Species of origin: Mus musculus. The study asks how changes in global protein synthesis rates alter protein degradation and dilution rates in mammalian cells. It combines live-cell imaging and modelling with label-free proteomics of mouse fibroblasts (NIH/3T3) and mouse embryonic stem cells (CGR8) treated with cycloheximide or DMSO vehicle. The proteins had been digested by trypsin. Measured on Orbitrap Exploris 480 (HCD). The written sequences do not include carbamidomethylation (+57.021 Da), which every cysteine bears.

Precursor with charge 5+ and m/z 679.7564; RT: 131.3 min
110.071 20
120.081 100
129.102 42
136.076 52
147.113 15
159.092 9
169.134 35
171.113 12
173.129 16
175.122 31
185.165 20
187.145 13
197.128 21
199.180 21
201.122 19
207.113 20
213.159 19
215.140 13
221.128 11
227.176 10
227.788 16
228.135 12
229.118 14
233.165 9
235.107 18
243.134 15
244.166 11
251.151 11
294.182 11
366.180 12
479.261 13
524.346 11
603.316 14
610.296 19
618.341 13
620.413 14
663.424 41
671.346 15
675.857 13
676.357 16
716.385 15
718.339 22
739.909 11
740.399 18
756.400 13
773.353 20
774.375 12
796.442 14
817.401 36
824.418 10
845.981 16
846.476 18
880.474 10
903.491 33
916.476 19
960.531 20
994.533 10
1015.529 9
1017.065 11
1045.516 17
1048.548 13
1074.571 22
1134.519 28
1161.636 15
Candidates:
1) LHDLMYFNTLNNIDVIKDAIVESIEYRR - secure
Elemental formula: C152H240N40O46S
Theoretical neutral mass: 3393.7391 Da
Precursor mass error: +1.9 ppm
Matched intensity: 36%
Bonds covered: 14 of 27
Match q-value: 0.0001
From protein: Cytosolic phospholipase A2 (Pla2g4a, P47713)
Taxon: Mus musculus
Peak identities:
110.071	imm(H)
120.081	imm(F)
136.076	imm(Y)
175.122	y1
251.151	b2
366.180	b3
479.261	b4
610.296	b5
618.341	y10^2+
675.857	y11^2+
676.357	precursor-17^5+
716.385	y18^3+
739.909	y12^2+
773.353	b6
796.442	y13^2+
845.981	y14^2+
846.476	y14^2+ 13C
903.491	y15^2+
1017.065	y17^2+